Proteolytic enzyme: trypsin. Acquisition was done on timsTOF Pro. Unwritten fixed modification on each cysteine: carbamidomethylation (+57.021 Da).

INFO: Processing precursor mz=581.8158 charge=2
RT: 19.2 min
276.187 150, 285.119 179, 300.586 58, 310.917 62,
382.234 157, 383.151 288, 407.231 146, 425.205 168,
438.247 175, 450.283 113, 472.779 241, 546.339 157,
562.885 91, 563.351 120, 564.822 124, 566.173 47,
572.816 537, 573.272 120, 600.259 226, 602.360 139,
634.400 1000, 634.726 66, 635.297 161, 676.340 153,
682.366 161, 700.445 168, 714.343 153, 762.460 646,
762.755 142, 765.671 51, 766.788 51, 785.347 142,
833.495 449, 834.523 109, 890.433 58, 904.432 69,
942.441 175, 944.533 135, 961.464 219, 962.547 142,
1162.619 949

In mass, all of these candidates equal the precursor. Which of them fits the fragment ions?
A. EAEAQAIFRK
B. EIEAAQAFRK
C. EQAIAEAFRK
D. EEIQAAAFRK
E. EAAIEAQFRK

Candidate A, EAEAQAIFRK. Looking at matched b and y ions, we get 6 for A, 1 for B, 1 for C, 1 for D and 2 for E.

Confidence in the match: secure, 99%
Fragment assignments: 450.28 is y3, 634.40 is y5, 762.46 is y6, 833.50 is y7, 962.55 is y8, 600.26 is b6, 546.34 is y4-NH3, 944.53 is y8-H2O, 383.15 is b4-H2O, 1162.62 is precursor